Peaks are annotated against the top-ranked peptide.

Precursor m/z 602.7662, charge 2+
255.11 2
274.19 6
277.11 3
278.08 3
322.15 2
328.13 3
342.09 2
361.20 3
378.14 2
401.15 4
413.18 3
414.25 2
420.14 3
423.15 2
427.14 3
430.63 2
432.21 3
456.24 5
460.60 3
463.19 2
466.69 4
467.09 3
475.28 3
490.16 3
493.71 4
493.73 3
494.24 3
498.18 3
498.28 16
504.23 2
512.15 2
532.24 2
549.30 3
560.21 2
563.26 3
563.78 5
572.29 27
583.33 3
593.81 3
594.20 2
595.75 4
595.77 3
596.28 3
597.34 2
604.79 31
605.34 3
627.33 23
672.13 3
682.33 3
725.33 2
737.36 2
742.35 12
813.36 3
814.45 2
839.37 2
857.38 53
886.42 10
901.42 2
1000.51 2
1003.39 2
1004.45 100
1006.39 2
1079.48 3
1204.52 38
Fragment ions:
  274.19 y2+
  498.28 y4+
  742.35 y6+
  857.38 y7+
  1004.45 y8+
  463.19 b4+
  725.33 y6-NH3+
  839.37 y7-H2O+
  493.73 y8-H2O++
  1204.52 prec+
Suggested sequence: AEFN[Deamidated]DESHVR
Certainty: high
Chemical formula: C50H73N15O20
Calculated monoisotopic mass: 1203.5156 Da
Mass error: +1.8 ppm
Explained intensity: 50%
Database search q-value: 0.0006
Protein: Peptidyl-prolyl cis-trans isomerase (CCNA_01655, A0A0H3C7Y1)
Neutral mass: 1203.518 Da
Residues the ladder does not order: A1-E2, D5-E6, S7-H8, V9-R10

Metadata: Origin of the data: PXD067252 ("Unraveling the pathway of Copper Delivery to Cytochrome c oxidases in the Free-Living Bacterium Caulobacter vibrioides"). Origin (species): Caulobacter vibrioides NA1000. Enzymatic digestion was performed using trypsin. Analysis was carried out on timsTOF Pro.